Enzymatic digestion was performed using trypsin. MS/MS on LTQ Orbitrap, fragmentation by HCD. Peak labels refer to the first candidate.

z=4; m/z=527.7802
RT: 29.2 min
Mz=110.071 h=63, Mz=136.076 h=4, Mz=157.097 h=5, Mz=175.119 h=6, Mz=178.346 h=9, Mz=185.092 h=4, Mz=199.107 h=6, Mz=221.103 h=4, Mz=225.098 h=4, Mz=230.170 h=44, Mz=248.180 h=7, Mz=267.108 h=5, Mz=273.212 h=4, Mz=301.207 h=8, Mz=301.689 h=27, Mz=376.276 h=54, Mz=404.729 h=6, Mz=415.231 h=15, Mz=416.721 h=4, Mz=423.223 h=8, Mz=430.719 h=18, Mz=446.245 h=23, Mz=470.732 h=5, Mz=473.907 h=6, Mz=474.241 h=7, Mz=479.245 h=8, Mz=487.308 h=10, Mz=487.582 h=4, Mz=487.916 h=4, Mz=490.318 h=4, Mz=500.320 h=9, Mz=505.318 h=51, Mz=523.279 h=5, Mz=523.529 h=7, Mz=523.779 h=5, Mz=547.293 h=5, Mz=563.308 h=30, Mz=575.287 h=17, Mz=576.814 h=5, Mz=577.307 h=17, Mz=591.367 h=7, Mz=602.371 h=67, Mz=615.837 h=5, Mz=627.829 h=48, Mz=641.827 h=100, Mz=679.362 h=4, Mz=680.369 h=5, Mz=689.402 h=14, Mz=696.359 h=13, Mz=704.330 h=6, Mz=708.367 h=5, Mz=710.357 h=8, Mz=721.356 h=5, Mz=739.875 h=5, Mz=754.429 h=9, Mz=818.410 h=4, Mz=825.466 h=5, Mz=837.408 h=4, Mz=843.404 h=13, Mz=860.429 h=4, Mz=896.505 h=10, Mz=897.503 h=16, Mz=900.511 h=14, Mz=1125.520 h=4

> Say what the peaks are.
376.276 is y1 +K[TMT6plex] | 505.318 is y2 +E | 602.371 is y3 +P | 301.689 is y3 2+ | 689.402 is y4 +S | 446.245 is b2 +[TMT6plex]-TD | 575.287 is b3 +E | 704.330 is b4 +E | 860.429 is b5 +R | 430.719 is b5 2+ | 479.245 is b6 2+ +P | 577.307 is b8 2+ +PV | 641.827 is b9 2+ +E | 710.357 is b10 2+ +H | 473.907 is b10 3+ | 487.308 is y2-H2O | 404.729 is y5-H2O 2+ | 615.837 is y9-H2O 2+ | 843.404 is b5-NH3 | 470.732 is b6-NH3 2+ | 547.293 is a3 | 523.279 is parent-H2O 4+ | 523.529 is parent-NH3 4+ | 157.097 is SP-CO internal | 185.092 is SP internal | 225.098 is HS internal | 267.108 is EH internal | 423.223 is PPVE internal | 110.071 is Imm-H | 230.170 is cleaved tag | 474.241 is b10 3+ isotope | 523.779 is parent-NH3 4+ isotope

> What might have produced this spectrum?
[TMT6plex]-TDEERPPVEHSPEK[TMT6plex]
Conf.: 0.99